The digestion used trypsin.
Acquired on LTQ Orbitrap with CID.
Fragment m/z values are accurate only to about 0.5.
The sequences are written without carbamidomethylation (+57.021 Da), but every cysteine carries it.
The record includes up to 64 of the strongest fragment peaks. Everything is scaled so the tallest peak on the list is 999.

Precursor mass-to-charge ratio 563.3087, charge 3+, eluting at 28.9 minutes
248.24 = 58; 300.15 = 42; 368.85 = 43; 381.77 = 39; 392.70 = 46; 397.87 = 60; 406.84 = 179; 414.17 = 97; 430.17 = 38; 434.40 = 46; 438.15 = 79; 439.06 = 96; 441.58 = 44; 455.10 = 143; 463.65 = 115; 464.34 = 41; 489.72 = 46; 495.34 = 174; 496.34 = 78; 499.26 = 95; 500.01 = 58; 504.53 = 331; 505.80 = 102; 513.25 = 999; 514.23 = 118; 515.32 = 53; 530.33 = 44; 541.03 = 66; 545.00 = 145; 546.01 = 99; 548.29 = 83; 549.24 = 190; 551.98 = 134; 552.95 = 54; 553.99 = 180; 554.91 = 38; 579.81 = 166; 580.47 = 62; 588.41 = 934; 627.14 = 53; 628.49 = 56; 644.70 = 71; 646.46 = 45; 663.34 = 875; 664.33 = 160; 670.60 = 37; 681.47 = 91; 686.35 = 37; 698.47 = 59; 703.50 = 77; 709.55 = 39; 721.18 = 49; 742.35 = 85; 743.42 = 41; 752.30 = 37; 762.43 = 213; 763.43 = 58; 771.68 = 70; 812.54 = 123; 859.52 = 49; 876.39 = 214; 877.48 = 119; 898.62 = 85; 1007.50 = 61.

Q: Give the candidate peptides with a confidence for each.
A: GKLTIPAMNVNDSVTK
Est. probability: 0.99

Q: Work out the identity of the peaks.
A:
248.24	y2
406.84	b8^2+
434.40	y4
439.06	y8^2+
463.65	b9^2+
495.34	b5-H2O or y9-H2O^2+
504.53	y9^2+
513.25	b10^2+ or b5
549.24	y5
588.41	y11^2+
663.34	y6
664.33	y6 isotope
681.47	b7
762.43	y7
763.43	y7 isotope
812.54	b8
876.39	y8
877.48	y8 isotope
1007.50	y9

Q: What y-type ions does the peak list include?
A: y2, y4, y5, y6, y7, y8, y9 and y11.